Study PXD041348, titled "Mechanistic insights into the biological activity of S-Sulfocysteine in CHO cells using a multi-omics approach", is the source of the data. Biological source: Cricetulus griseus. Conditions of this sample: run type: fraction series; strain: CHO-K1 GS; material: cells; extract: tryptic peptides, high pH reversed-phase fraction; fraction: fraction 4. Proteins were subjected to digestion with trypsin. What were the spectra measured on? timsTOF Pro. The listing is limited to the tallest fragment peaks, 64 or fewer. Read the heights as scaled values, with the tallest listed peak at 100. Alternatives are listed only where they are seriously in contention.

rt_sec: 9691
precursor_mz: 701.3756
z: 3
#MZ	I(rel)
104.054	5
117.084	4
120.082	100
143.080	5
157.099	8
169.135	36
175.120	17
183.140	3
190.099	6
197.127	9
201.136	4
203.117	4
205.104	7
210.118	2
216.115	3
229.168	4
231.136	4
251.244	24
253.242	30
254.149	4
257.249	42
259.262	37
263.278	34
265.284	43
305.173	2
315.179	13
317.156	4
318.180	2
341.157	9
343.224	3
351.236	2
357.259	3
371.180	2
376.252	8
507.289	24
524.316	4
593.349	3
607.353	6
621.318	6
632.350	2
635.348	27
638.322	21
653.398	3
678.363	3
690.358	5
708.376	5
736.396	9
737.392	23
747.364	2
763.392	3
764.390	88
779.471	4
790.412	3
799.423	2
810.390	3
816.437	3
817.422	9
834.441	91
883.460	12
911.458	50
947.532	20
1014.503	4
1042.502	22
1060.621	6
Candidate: (tmtpro)-AMQEFMILPVGASTFR
Assignment confidence: 99%
Modified residues: a TMTpro tag on the N-terminus
Mass error: +1.2 ppm
Explained intensity: 60%
Bond coverage: 11 of 15
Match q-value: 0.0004
Specificity: one end was not made by the enzyme
Labelled peaks: 104.054 [M immonium] | 120.082 [F immonium] | 175.120 [y1] | 197.127 [internal PV] | 203.117 [y3-H2O^2] | 254.149 [internal PVG] | 376.252 [b1] | 507.289 [b2] | 607.353 [a3] | 635.348 [b3] | 638.322 [y6] | 736.396 [a4] | 737.392 [y7] | 747.364 [b4-NH3] | 764.390 [b4] | 816.437 [y8-H2O] | 817.422 [y8-NH3] | 834.441 [y8] | 883.460 [a5] | 911.458 [b5] | 947.532 [y9] | 1014.503 [a6] | 1042.502 [b6] | 1060.621 [y10]